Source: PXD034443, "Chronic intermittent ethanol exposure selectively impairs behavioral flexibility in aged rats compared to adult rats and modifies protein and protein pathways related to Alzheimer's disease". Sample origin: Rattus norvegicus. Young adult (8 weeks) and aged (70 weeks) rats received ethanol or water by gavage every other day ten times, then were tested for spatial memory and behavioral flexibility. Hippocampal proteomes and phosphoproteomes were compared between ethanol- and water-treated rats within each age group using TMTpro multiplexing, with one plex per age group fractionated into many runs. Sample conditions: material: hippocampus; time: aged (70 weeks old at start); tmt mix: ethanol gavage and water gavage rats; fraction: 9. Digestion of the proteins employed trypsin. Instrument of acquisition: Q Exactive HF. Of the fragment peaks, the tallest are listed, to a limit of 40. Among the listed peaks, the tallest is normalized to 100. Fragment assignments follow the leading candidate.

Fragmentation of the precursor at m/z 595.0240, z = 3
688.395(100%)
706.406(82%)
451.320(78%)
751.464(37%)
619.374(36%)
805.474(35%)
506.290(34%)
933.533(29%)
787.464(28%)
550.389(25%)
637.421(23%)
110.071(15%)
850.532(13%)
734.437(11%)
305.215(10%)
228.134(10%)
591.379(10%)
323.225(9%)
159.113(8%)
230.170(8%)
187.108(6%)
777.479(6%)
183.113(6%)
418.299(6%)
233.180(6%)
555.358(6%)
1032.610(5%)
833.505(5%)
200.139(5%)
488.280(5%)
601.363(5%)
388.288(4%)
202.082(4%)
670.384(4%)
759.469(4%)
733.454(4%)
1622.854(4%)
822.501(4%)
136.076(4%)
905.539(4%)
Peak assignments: 451.32 (y1) | 550.39 (y2) | 637.42 (y3) | 751.46 (y4) | 850.53 (y5) | 506.29 (b3) | 619.37 (b4) | 706.41 (b5) | 805.47 (b6) | 933.53 (b7) | 1032.61 (b8) | 733.45 (y4-H2O) | 734.44 (y4-NH3) | 833.51 (y5-NH3) | 488.28 (b3-H2O) | 601.36 (b4-H2O) | 688.40 (b5-H2O) | 787.46 (b6-H2O) | 591.38 (a4) | 777.48 (a6) | 905.54 (a7) | 159.11 (internal-SV-CO) | 187.11 (internal-SV) | 200.14 (internal-VQ-CO) | 202.08 (internal-NS) | 228.13 (internal-VQ) | 305.22 (tag ion)
Best match: [+304.2071]-GGSISVQVNSVK[+304.2071] (99%)
Modifications: a TMTpro tag on the N-terminus and a TMTpro tag on K12; Molecular formula: C65[13C]14H137N17[15N]4O24; Monoisotopic mass: 1782.0496 Da; Error: +0.3 ppm; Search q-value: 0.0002; Protein match: Nucleolar and coiled-body phosphoprotein 1 (Nolc1, P41777); Protein positions: 689-700; Protein's organism: Rattus norvegicus; Observed mass: 1782.050 Da